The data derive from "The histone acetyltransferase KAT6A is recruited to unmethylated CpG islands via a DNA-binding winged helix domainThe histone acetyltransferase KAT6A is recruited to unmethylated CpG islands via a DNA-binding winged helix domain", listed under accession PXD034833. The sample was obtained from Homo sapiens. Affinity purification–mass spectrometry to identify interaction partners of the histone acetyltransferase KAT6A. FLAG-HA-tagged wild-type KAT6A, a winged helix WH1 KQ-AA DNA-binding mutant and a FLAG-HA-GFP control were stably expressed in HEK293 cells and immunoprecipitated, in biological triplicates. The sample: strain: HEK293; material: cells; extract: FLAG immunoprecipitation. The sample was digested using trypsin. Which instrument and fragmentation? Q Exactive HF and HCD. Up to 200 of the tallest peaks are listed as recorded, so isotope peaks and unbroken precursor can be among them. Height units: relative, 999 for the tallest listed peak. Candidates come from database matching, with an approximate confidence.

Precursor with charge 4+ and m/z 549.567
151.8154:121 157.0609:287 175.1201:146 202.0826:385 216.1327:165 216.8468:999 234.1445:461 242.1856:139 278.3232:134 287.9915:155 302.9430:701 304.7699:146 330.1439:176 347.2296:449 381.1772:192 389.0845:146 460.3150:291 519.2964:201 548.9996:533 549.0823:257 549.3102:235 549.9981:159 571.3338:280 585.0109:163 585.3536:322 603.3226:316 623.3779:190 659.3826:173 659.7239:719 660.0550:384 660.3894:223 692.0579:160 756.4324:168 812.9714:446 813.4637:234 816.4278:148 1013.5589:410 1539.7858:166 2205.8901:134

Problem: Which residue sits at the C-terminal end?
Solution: K = lysine.

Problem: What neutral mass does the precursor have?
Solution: 2194.239 Da. Working: subtract the proton mass 1.00728 from the m/z, then multiply by 4.

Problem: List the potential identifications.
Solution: SNQIKIEQIKFDKYILSK - 0.99

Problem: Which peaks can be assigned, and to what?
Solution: [(234.1445, "y2"), (347.2296, "y3"), (460.3150, "y4"), (623.3779, "y5"), (1013.5589, "y8"), (571.3338, "y9^2"), (756.4324, "y12^2"), (812.9714, "y13^2"), (585.0109, "y14^3"), (202.0826, "b2"), (330.1439, "b3"), (216.1327, "y2-18"), (519.2964, "int. KFDK")]

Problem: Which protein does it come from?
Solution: Centrosome-associated protein ALMS1 (ALMS1, Q8TCU4), residues 3706 to 3723.